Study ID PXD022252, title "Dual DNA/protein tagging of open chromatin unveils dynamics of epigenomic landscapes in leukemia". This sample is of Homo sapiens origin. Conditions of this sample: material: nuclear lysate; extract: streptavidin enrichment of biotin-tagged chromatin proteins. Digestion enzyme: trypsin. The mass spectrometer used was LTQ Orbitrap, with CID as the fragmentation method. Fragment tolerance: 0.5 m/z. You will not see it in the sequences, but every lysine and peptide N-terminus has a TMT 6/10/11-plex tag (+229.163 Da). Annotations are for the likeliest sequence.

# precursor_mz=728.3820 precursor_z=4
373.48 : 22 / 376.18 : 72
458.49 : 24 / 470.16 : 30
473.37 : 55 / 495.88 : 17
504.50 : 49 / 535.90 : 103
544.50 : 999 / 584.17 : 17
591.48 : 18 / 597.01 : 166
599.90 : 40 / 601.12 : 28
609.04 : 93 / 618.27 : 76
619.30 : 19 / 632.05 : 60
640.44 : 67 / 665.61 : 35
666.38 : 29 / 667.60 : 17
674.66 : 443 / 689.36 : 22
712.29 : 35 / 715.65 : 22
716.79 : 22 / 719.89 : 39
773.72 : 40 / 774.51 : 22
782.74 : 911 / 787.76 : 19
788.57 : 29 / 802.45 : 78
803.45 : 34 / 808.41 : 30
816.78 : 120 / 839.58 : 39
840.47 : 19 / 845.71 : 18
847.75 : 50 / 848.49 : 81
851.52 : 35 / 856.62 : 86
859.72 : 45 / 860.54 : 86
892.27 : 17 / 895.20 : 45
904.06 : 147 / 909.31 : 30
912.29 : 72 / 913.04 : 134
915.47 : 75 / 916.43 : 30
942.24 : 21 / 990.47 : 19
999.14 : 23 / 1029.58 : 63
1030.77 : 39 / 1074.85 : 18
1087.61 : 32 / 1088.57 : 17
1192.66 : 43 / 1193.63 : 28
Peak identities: y1+ +K 376.18; y2+ +Q 504.50; y3+ +N 618.27; y7+ 1087.61; y7++ 544.50; y8++ +E 609.04; y9++ +M 674.66; y12++ +GNL 816.78; b5+ 689.36; b6+ +I 802.45; b7+ +L 915.47; b8+ +N 1029.58; b9+ +Y 1192.66; b9++ 597.01; b13++ 782.74; y3+ isotope 619.30; b6+ isotope 803.45; b7+ isotope 916.43; b8+ isotope 1030.77; y7+ isotope 1088.57; b9+ isotope 1193.63
Call: LGSSDILNYSGNLMEPPFQNQK [99%]
Chemical formula: C123[13C]8H206N30[15N]2O40S | Calculated mass: 2909.4999 Da | Share of listed intensity explained: 65% | Bonds covered: 12 of 21 | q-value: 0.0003 | Protein: Thioredoxin domain-containing protein 9 (TXNDC9, O14530) | Position in protein: 179-200 | Residues whose order the peaks leave open: L1-D5, G11-L13, P16-Q19